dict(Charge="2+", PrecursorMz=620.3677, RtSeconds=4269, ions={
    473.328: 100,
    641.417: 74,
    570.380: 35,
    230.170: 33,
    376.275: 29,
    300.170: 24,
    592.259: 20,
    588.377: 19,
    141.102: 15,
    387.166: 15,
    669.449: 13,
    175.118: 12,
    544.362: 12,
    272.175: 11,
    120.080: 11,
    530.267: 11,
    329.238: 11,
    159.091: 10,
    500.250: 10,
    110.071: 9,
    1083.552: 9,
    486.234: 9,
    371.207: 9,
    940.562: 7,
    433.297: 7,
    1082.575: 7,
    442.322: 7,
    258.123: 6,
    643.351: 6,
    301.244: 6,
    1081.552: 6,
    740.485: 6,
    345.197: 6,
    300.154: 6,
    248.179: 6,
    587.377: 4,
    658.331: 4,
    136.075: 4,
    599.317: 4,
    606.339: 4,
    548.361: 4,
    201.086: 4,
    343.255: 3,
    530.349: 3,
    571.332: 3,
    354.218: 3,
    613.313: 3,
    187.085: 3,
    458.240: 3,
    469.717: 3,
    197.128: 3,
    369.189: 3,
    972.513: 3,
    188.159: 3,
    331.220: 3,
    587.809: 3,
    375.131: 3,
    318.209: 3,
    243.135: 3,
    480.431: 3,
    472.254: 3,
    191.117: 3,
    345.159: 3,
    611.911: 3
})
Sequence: IWAEVPAPK(tmt) - 99%
Formula: C57[13C]4H95N12[15N]O14; Theoretical neutral mass: 1238.7226 Da; Error: -1.4 ppm; Intensity explained: 56%; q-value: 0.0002; Observed mass: 1238.721 Da; Stretches of unproven order: I1-W2
Fragment assignments:
159.091,imm(W)
197.128,VP internal
201.086,AE internal
230.170,whole tag
258.123,WA internal
272.175,a_2
300.154,AEV internal
300.170,b_2
371.207,b_3
376.275,y_1
387.166,WAE internal
472.254,a_4
473.328,y_2
486.234,WAEV internal
500.250,b_4
544.362,y_3
599.317,b_5
641.417,y_4
740.485,y_5
940.562,y_7

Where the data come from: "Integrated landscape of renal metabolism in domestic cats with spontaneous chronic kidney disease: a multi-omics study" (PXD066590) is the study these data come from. The sample under study is from Felis catus. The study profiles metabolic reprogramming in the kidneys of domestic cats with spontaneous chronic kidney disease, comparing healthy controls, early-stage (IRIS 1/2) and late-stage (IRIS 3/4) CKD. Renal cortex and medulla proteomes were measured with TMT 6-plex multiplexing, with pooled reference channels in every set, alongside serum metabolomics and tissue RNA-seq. The sample: material: kidney cortex. Proteolytic enzyme: trypsin. The instrument in this experiment was Orbitrap Fusion Lumos.